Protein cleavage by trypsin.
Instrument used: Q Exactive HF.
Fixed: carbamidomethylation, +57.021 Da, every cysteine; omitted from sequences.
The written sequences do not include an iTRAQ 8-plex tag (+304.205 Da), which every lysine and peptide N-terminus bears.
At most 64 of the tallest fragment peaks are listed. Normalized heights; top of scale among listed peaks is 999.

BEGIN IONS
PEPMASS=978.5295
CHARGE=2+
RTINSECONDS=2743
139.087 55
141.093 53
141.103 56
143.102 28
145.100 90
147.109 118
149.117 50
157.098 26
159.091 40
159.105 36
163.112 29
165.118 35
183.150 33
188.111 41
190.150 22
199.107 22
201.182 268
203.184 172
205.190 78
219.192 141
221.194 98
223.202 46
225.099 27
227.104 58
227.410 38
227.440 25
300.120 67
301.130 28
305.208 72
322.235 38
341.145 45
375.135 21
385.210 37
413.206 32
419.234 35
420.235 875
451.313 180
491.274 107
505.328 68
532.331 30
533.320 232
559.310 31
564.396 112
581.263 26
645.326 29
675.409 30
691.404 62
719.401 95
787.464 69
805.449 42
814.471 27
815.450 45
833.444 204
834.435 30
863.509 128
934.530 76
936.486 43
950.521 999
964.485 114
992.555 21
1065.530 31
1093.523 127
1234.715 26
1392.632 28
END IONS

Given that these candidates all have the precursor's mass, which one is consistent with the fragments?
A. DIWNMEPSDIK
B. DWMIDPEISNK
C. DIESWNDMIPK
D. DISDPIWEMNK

Option A. The b and y ion matches total 11 for A, 2 for B, 3 for C and 3 for D.

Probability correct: 0.90
What each peak is:
420.24: b1
533.32: b2
833.44: b4
451.31: y1
863.51: y5
1093.52: b6
964.49: b5
564.40: y2
719.40: b3
505.33: a2
300.12: int(PSD)
691.40: a3
936.49: a5
805.45: a4
159.09: W immonium
1065.53: a6
1392.63: b9
992.56: y6